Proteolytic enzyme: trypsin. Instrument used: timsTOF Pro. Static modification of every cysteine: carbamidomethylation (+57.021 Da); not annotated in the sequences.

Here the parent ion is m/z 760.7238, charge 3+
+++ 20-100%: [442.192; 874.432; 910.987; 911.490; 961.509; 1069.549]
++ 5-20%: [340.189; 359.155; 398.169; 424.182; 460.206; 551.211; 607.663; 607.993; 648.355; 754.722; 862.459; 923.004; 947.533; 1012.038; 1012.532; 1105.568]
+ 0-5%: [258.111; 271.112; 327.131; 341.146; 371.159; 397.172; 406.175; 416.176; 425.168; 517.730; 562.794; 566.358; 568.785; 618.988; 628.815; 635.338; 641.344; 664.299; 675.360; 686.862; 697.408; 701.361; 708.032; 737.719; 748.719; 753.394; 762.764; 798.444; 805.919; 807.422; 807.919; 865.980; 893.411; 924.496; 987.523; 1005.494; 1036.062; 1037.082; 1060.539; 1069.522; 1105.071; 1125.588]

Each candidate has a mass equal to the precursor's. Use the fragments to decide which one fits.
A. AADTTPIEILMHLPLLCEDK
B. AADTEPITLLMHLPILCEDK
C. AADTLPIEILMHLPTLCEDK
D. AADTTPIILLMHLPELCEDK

Candidate A. Series b and y, matched ions: 15 for A, 11 for B, 9 for C and 13 for D.

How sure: near certain
Fragment ions: y15(2+) isotope = 911.49, y15(2+) = 910.99, y18(2+) = 1069.55, y7 = 874.43, y16(2+) = 961.51, b5-H2O = 442.19, y17(2+) isotope = 1012.53, parent-H2O(3+) = 754.72, b5 = 460.21, b4 = 359.16, y17(2+) = 1012.04, y4 = 551.21, y14(2+) = 862.46, y19(2+) isotope = 1105.57, int. PIE = 340.19, y8 = 987.52, int. PIEIL = 566.36, y13(2+) = 805.92, b3 = 258.11, b4-H2O = 341.15, y18-H2O(2+) = 1060.54, y5 = 664.30, y19(2+) = 1105.07, y9(2+) = 562.79